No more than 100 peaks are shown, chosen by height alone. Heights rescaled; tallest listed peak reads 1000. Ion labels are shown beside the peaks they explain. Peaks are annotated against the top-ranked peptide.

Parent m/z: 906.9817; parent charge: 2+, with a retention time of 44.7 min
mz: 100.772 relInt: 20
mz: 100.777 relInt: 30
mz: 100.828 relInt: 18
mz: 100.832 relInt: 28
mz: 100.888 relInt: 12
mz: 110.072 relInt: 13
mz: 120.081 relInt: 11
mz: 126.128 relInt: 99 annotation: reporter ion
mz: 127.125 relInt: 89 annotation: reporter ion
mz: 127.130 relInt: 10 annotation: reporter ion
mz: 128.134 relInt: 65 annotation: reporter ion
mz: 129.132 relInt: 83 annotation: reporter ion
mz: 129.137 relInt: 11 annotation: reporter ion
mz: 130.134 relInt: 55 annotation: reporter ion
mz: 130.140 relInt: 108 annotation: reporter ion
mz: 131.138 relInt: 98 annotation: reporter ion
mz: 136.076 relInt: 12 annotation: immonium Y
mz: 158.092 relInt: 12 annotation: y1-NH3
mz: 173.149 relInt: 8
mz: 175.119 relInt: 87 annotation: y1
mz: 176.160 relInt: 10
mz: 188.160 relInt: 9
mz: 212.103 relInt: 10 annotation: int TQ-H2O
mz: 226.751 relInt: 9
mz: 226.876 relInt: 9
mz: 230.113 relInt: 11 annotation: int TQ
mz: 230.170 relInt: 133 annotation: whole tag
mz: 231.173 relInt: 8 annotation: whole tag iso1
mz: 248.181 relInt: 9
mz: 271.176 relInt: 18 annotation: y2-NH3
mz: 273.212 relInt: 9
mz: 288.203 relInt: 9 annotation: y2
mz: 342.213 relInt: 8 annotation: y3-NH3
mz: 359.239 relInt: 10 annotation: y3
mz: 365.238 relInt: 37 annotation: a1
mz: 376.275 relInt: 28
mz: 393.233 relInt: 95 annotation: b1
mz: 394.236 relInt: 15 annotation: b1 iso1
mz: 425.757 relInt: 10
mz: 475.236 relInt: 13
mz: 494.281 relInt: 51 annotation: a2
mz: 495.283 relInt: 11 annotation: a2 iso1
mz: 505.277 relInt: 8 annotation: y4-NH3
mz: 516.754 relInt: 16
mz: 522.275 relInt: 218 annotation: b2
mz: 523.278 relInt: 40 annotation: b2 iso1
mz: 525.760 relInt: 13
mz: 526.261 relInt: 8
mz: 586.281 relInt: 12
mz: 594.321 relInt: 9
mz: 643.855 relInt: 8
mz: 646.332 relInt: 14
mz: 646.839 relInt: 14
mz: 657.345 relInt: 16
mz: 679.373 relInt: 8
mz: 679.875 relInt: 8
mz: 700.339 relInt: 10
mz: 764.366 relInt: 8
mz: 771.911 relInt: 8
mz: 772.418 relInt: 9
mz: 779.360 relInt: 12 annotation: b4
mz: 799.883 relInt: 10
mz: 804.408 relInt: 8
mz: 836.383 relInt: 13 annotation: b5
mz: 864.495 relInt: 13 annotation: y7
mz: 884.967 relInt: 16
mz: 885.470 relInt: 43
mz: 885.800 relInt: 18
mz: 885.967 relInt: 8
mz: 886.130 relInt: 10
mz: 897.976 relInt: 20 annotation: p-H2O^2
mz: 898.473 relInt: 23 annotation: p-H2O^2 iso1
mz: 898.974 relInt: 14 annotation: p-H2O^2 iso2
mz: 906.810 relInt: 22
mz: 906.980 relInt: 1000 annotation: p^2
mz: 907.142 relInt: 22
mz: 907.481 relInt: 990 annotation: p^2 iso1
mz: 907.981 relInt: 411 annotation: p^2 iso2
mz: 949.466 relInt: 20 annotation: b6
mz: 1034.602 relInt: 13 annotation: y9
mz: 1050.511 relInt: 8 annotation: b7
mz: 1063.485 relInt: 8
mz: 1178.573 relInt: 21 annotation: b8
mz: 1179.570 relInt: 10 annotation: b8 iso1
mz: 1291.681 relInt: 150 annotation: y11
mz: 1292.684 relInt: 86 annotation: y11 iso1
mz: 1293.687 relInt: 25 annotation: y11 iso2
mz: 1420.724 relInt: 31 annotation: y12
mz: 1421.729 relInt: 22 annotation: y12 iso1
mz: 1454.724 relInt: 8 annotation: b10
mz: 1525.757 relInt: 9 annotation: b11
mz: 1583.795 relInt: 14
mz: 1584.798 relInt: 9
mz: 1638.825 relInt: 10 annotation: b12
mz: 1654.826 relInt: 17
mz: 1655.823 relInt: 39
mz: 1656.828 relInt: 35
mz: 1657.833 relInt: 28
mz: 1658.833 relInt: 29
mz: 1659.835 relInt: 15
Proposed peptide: [TMT6plex]-YEPC[Carbamidomethyl]GLTQIYALR [0.99]
PTMs: a TMT 6/10/11-plex tag on the N-terminus and carbamidomethylation on C4 | Formula: C79[13C]4H130N19[15N]O23S | Calculated monoisotopic mass: 1811.9443 Da | Precursor mass error: +2.5 ppm | Matched intensity: 85% | Bond coverage: 10 of 12 | Source protein: Glycogen synthase (glgA, A0ABX6NBJ3) | Position in protein: 387-399 | Taxon: Oceanidesulfovibrio marinus

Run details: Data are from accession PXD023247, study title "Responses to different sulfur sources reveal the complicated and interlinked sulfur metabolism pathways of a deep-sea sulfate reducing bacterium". The sample was obtained from Oceanidesulfovibrio marinus. Conditions of this sample: run type: fraction series; strain: CS1; material: cells. The peptides result from digestion with trypsin. MS instrument: Q Exactive Plus | fragmentation: HCD.